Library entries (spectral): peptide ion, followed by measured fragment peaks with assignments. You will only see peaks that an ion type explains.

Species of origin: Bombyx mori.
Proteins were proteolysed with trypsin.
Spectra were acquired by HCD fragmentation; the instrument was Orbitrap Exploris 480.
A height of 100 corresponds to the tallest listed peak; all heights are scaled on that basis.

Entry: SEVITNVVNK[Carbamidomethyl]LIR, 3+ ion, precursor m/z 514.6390
158.094 <7> <y1-NH3+>
175.119 <48> <y1+>
189.087 <92> <a2+>
199.072 <6> <b2-H2O+>
217.082 <100> <b2+>
288.204 <12> <y2+>
311.174 <6> <int. ITN-H2O>
316.153 <19> <b3+>
329.183 <7> <int. ITN>
400.262 <9> <y6++>
401.289 <10> <y3+>
428.249 <7> <int. VITN>
449.795 <10> <y7++>
506.817 <11> <y8++>
548.833 <7> <y9-NH3++>
557.342 <38> <y9++>
586.403 <9> <y4+>
613.881 <12> <y10++>
700.450 <46> <y5+>
799.518 <72> <y6+>
898.588 <26> <y7+>
1012.627 <26> <y8+>
1113.677 <36> <y9+>
Confidence: 90%